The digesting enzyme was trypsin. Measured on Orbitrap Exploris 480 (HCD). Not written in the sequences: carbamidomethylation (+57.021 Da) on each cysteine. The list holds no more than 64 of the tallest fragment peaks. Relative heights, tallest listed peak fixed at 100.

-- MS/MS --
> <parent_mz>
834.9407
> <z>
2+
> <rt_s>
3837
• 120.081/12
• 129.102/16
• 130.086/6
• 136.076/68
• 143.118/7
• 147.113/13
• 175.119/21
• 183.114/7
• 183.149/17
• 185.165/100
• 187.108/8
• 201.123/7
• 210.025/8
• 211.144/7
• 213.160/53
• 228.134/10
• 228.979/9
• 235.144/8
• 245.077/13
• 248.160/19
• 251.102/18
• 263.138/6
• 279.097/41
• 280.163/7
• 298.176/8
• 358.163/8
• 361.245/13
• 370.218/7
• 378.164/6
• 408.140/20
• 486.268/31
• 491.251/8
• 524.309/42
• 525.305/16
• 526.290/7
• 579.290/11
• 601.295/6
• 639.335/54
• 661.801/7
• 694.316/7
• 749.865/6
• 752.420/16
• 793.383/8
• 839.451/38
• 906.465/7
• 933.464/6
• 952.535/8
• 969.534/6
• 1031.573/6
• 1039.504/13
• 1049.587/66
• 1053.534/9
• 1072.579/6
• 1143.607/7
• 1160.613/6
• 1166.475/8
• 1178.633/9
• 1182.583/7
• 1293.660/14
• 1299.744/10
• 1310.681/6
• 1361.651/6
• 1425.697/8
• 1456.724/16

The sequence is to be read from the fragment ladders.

Taking the precursor at m/z 834.9407 with its charge of 2+, we get a neutral mass of 1667.867 Da.

Stepping through the y ions from the C-terminus, beginning from water plus a proton (19.018):
y1 147.113: +128.095 = K
y2 248.160: +101.047 = T
y3 361.245: +113.085 = L/I
y4 524.309: +163.064 = Y
y5 639.335: +115.026 = D
y6 752.420: +113.085 = L/I
y7 839.451: +87.031 = S
y8 952.535: +113.084 = L/I
y9 1049.587: +97.052 = P
y10 1178.633: +129.046 = E
y11 1293.660: +115.027 = D
y12 1456.724: +163.064 = Y
Subtract the last y ion from the whole peptide (MH+): 212.15 = a gap that fits L/I + V (order open)

b ions in order from the N-terminus, measured from a proton (1.007):
b2 213.160: +212.153 = a gap that fits L/I + V (order open)
b4 491.251: +278.091 = a gap that fits D + Y, or F + M, or M + M(+15.99) (order open)

Putting the steps together: [212.153 Da]YDEPLSLDYLTK. This is not a full sequence. Any L could be I.

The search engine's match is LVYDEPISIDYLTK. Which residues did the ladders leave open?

212.153: LV, 212.152 by calculation
Total: 1667.866 Da calculated, 1667.867 Da from the precursor.

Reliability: 99%
What each peak is:
* 185.165 = a2
* 136.076 = imm Y
* 1049.587 = y9
* 639.335 = y5
* 213.160 = b2
* 524.309 = y4
* 279.097 = YD internal
* 839.451 = y7
* 408.140 = YDE internal
* 248.160 = y2
* 251.102 = YD-CO internal
* 183.149 = PI-CO internal
* 1456.724 = y12
* 129.102 = y1-H2O
* 752.420 = y6
* 1293.660 = y11
* 361.245 = y3
* 245.077 = DE internal
* 147.113 = y1
* 1178.633 = y10
* 298.176 = PIS internal
* 491.251 = b4
* 235.144 = VY-CO internal
* 952.535 = y8
* 183.114 = IS-H2O internal
* 211.144 = PI internal
* 526.290 = PISID internal
* 280.163 = PIS-H2O internal
* 201.123 = IS internal
* 130.086 = y1-NH3
* 378.164 = VYD internal
* 1160.613 = y10-H2O
* 1031.573 = y9-H2O
* 263.138 = VY internal